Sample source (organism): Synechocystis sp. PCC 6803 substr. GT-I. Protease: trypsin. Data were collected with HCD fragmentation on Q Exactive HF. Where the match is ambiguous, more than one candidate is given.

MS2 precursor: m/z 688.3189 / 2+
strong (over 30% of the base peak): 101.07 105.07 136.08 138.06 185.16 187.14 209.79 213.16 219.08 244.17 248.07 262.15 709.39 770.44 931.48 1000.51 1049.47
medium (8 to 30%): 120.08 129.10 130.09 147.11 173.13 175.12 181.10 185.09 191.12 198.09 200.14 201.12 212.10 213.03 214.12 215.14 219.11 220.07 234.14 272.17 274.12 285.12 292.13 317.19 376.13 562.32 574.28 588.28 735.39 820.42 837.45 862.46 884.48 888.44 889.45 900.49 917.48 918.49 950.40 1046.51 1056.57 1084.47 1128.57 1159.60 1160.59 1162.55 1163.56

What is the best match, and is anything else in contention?
SC(+57.02)QYQFTNLSK
Estimated confidence: 99%

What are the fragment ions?
y1 147.11; y2 234.14; y5 562.32; y6 709.39; y7 837.45; y8 1000.51; y9 1128.57; b2 248.07; b3 376.13; y1-H2O 129.10; y1-NH3 130.09; y7-NH3 820.42; a2 220.07; Q immonium 101.07; F immonium 120.08; Y immonium 136.08